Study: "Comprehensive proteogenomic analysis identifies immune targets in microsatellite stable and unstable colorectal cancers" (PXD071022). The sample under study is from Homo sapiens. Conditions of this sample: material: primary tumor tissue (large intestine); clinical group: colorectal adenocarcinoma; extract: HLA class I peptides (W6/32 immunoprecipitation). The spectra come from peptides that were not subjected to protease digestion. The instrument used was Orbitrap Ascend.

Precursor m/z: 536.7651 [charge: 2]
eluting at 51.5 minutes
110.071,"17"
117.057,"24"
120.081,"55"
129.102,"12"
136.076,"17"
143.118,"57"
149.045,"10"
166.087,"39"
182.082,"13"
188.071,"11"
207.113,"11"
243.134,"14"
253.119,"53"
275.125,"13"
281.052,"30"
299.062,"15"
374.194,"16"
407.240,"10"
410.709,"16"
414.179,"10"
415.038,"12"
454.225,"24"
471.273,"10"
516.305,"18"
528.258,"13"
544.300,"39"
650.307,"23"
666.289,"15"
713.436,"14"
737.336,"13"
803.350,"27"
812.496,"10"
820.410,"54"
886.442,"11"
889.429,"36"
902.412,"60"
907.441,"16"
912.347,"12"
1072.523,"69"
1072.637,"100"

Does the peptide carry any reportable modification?
Nope.

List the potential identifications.
AVVHHFESF
How sure: 0.99

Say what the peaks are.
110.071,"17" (H immonium)
117.057,"24" (none)
120.081,"55" (F immonium)
129.102,"12" (none)
136.076,"17" (none)
143.118,"57" (a2)
149.045,"10" (none)
166.087,"39" (y1)
182.082,"13" (none)
188.071,"11" (none)
207.113,"11" (none)
243.134,"14" (none)
253.119,"53" (y2)
275.125,"13" (int HH)
281.052,"30" (none)
299.062,"15" (none)
374.194,"16" (int VHH)
407.240,"10" (b4)
410.709,"16" (b7++)
414.179,"10" (int HFE)
415.038,"12" (none)
454.225,"24" (b8++)
471.273,"10" (none)
516.305,"18" (a5)
528.258,"13" (none)
544.300,"39" (b5)
650.307,"23" (none)
666.289,"15" (y5)
713.436,"14" (none)
737.336,"13" (none)
803.350,"27" (y6)
812.496,"10" (none)
820.410,"54" (b7)
886.442,"11" (none)
889.429,"36" (b8-H2O)
902.412,"60" (y7)
907.441,"16" (b8)
912.347,"12" (none)
1072.523,"69" (parent)
1072.637,"100" (none)

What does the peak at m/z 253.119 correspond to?
The peak at m/z 253.119 is the ion y2, which here means the last 2 residues (SF), charge 1+.

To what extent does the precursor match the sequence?
The m/z calculates to 536.7642, so the error is +1.7 ppm.

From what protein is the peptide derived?
Torsin-1A-interacting protein 2 (TOR1AIP2, Q8NFQ8), residues 362 to 370.

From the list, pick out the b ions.
b4, b5, b7 and b8.